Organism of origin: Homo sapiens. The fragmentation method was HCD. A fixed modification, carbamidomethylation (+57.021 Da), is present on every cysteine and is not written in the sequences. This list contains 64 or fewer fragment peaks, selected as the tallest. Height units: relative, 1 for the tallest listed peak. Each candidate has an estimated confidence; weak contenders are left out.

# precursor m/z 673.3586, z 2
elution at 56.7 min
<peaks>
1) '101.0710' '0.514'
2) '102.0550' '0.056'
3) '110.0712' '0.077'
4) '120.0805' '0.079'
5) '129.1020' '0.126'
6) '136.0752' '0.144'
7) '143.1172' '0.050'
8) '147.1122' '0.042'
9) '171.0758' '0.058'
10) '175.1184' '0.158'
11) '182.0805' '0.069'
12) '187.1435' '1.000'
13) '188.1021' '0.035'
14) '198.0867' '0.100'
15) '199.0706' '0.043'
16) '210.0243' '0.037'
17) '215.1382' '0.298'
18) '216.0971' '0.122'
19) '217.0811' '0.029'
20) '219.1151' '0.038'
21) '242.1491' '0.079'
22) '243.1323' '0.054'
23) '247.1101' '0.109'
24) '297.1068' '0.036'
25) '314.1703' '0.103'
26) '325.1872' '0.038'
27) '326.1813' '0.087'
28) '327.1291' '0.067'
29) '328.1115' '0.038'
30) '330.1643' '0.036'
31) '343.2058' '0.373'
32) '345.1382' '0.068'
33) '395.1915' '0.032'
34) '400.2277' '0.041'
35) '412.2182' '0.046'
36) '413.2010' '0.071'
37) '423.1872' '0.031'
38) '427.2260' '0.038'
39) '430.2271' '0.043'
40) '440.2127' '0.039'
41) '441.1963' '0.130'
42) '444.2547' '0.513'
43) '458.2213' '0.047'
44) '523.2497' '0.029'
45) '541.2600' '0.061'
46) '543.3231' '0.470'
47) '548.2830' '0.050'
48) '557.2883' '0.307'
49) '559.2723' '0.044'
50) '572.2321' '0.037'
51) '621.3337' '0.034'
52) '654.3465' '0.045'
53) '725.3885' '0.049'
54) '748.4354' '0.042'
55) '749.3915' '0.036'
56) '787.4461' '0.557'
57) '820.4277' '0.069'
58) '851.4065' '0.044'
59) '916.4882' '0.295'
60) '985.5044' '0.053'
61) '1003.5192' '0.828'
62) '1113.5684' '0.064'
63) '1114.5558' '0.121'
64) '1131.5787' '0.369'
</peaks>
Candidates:
1) TLQSELMVTPAR (0.99)
Mods: none
Calculated mass: 1344.7071 Da
Error: -3.3 ppm
Organism: Homo sapiens
Measured neutral mass: 1344.703 Da
Stretches of unproven order: T1-L2, Q3-S4, L6-M7, P10-A11
Marked peaks: 101.0710 = immonium Q | 102.0550 = immonium E | 175.1184 = y1 | 187.1435 = a2 | 188.1021 = int QS-CO | 198.0867 = int QS-H2O | 199.0706 = int SE-H2O | 215.1382 = b2 | 216.0971 = int QS | 217.0811 = int SE | 242.1491 = int LQ | 243.1323 = int EL | 325.1872 = b3-H2O | 326.1813 = y3-NH3 | 327.1291 = int QSE-H2O | 330.1643 = int SEL | 343.2058 = y3 | 345.1382 = int QSE | 412.2182 = b4-H2O | 413.2010 = b4-NH3 | 427.2260 = y4-NH3 | 430.2271 = b4 | 444.2547 = y4 | 458.2213 = int LQSE | 541.2600 = b5-H2O | 543.3231 = y5 | 557.2883 = y10-H2O^2 | 559.2723 = b5 | 654.3465 = b6-H2O | 787.4461 = y7 | 916.4882 = y8 | 985.5044 = b9-H2O | 1113.5684 = y10-H2O | 1114.5558 = y10-NH3 | 1131.5787 = y10